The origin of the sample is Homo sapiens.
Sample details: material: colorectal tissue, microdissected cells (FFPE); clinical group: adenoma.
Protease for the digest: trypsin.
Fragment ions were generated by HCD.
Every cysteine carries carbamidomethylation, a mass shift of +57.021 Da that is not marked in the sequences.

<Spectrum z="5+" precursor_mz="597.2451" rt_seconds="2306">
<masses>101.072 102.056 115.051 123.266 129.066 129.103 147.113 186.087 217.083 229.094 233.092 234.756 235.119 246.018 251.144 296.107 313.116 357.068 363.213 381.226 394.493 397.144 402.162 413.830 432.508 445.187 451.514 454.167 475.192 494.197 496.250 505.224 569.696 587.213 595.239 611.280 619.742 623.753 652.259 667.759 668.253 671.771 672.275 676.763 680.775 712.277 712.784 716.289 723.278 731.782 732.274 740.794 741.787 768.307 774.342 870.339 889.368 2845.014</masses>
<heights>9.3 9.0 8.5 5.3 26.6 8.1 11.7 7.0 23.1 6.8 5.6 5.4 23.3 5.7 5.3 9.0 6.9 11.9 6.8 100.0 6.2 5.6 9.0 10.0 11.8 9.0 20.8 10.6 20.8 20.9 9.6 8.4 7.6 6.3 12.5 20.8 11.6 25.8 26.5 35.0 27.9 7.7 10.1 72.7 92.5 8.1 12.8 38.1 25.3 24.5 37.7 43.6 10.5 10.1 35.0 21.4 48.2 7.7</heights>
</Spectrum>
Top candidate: TDNAGDQHGGGGGGGGGAGAAGGGGGGEN[Deamidated]YDDPHK
P(correct): 0.99
Modified residues: deamidation on N29
Elemental formula: C116H168N42O52
Theoretical neutral mass: 2981.1793 Da
Precursor error: +3.3 ppm
Explained intensity: 77%
Cleavages seen: 17 of 34
From protein: Heterogeneous nuclear ribonucleoprotein L (HNRNPL, P14866)
Protein positions: 63-97
Protein's organism: Homo sapiens
Residues the ladder does not order: T1-D2, N3-A4, G5-G15, G25-E28, P33-H34
Ion assignments:
y(1): 147.113
y(3): 381.226
y(4): 496.250
y(5): 611.280
y(6): 774.342
y(7): 889.368
y(7)^2: 445.187
y(11)^2: 595.239
y(12)^2: 623.753
y(13)^2: 652.259
y(14)^2: 680.775
y(15)^2: 716.289
b(2): 217.083
b(4): 402.162
b(15)^2: 619.742
b(17)^2: 676.763
b(18)^2: 712.277
b(19)^2: 740.794
y(1)-18: 129.103
y(3)-18: 363.213
y(14)-18^2: 671.771
b(3)-18: 313.116
b(17)-18^2: 667.759
b(17)-17^2: 668.253
b(19)-18^2: 731.782
b(19)-17^2: 732.274
int(GG): 115.051
int(AG): 129.066
int(NA): 186.087
int(GGGG): 229.094
int(PH): 235.119
Imm-Q: 101.072
Imm-E: 102.056
y(14)-18^2+i: 672.275
b(18)^2+i: 712.784